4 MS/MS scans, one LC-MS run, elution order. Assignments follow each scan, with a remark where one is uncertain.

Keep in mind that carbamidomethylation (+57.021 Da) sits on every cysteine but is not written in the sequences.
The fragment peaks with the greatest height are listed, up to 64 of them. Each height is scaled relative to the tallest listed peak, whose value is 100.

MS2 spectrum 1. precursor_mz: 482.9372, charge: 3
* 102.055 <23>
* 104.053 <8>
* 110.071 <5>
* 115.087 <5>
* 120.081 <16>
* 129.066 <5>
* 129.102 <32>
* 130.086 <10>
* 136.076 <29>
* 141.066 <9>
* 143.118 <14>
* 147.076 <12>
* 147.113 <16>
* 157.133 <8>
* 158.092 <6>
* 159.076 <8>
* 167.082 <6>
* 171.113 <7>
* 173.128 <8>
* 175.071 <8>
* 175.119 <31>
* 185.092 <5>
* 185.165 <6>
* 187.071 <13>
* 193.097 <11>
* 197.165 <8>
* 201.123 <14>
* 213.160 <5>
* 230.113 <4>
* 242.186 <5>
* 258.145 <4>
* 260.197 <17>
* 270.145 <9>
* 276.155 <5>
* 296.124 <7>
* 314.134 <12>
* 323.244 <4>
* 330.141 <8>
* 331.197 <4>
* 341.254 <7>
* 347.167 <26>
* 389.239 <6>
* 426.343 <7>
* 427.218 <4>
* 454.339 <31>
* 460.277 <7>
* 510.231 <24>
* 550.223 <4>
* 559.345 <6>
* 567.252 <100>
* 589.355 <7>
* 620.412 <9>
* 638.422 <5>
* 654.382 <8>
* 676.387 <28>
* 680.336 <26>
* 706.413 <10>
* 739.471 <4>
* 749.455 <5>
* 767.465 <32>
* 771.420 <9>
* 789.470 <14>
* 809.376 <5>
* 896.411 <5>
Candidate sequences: unknown

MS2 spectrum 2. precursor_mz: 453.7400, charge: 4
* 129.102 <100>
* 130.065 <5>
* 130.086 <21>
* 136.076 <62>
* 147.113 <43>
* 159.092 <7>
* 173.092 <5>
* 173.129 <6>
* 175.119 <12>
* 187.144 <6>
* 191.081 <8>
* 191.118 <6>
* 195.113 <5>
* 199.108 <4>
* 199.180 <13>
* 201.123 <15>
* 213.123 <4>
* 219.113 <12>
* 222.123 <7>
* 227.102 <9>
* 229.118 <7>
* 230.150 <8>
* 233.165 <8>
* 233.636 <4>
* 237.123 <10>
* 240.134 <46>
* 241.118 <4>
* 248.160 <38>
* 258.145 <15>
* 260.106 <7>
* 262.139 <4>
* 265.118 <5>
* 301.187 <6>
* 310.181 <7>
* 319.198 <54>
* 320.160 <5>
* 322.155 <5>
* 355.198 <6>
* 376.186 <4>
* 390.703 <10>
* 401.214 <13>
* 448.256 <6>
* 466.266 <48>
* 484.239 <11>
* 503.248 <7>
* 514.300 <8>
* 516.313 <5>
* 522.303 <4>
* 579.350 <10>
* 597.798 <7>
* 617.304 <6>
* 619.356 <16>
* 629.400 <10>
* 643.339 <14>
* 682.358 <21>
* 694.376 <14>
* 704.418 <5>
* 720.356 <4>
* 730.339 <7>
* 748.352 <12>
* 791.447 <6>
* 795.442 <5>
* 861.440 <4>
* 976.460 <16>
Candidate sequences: not identified

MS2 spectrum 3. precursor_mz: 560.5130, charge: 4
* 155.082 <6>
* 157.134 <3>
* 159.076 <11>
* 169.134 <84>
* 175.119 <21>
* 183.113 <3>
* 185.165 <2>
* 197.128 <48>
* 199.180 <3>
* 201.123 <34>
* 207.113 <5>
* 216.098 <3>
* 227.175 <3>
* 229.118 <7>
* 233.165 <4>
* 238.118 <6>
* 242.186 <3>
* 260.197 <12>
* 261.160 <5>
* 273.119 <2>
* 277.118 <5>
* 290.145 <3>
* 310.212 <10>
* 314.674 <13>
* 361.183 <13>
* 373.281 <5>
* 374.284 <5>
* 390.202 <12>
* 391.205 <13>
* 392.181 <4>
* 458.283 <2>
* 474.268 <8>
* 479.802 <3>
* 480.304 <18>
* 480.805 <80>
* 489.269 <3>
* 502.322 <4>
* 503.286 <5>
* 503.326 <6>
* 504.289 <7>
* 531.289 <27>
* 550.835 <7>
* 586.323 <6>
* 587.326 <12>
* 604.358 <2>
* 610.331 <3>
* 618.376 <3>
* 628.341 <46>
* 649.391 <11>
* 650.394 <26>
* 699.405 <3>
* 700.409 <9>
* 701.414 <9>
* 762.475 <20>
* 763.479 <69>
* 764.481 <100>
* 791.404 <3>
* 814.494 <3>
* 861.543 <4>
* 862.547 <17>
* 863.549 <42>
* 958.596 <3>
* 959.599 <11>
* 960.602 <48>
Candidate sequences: no confident match

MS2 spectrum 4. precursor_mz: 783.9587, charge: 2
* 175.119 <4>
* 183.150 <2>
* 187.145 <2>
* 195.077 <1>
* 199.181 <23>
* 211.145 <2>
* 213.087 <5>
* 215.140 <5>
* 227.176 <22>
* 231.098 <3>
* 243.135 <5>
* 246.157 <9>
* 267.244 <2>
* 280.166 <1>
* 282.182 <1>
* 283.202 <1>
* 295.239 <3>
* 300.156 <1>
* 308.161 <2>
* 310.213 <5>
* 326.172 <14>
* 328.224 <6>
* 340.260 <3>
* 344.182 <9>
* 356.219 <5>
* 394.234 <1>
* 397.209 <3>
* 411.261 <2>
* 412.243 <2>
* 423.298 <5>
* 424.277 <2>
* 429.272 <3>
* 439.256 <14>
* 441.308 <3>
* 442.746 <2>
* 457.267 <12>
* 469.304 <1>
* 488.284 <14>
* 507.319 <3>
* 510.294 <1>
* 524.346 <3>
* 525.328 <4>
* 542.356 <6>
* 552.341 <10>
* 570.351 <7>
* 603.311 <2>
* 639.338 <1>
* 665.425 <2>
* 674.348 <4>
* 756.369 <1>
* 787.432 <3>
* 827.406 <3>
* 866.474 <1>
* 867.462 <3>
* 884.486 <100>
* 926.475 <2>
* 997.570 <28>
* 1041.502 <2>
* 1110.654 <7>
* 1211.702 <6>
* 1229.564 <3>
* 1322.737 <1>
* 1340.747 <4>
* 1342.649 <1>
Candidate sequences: not identified

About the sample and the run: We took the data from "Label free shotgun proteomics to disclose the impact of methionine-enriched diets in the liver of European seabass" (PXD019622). The origin of the sample is Dicentrarchus labrax. Liver protein extracted in urea/thiourea/CHAPS, 2-D cleanup, SP3 preparation, Trypsin/LysC digestion; nanoLC on 50 cm C18 EASY-Spray column coupled to Q Exactive, positive DDA top-10 HCD; TOP3 precursor-intensity label-free quantification. Sample conditions: material: liver; time: 85 days of feeding. enzyme=trypsin. The instrument used was Q Exactive.